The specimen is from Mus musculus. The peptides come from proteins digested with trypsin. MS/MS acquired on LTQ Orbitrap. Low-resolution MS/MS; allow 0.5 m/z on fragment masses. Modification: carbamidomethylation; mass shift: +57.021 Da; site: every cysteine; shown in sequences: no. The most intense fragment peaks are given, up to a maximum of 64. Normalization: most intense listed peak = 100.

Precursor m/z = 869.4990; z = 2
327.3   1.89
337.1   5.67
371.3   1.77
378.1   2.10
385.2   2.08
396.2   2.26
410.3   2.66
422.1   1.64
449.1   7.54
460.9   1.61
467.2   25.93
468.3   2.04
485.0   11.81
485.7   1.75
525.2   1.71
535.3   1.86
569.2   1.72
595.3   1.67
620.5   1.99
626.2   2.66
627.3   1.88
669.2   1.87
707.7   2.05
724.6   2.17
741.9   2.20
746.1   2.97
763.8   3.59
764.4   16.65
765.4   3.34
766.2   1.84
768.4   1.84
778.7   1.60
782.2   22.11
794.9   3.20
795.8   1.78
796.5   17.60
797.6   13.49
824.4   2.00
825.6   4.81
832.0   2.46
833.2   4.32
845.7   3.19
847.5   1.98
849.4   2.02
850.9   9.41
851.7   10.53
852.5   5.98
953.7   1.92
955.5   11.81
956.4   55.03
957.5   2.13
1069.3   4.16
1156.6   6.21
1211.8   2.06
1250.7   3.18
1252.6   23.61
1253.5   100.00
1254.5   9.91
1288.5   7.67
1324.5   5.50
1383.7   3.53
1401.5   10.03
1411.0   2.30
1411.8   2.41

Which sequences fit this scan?
SPAASAPSLPPAAAVLPSK[Label:13C(6)], very high

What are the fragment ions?
1253.5 [y(13)]; 956.4 [y(10)]; 467.2 [b(6)-H2O]; 782.2 [b(9)]; 764.4 [b(9)-H2O]; 485.0 [b(6)]; 1401.5 [b(16)]; 1254.5 [y(13) iso1]; 1288.5 [b(15)]; 1156.6 [y(12)]; 337.1 [y(3)]; 1324.5 [y(14)]; 1383.7 [b(16)-H2O]; 765.4 [b(9)-H2O iso1]; 741.9 [y(16)²⁺]; 957.5 [y(10) iso1]; 468.3 [b(6)-H2O iso1]

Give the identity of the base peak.
mz=1253.5; ion=y(13); description=the last 13 residues (PSLPPAAAVLPSK), charge 1+

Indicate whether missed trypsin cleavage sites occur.
No missed cleavages.

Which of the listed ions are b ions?
b6, b9, b15 and b16.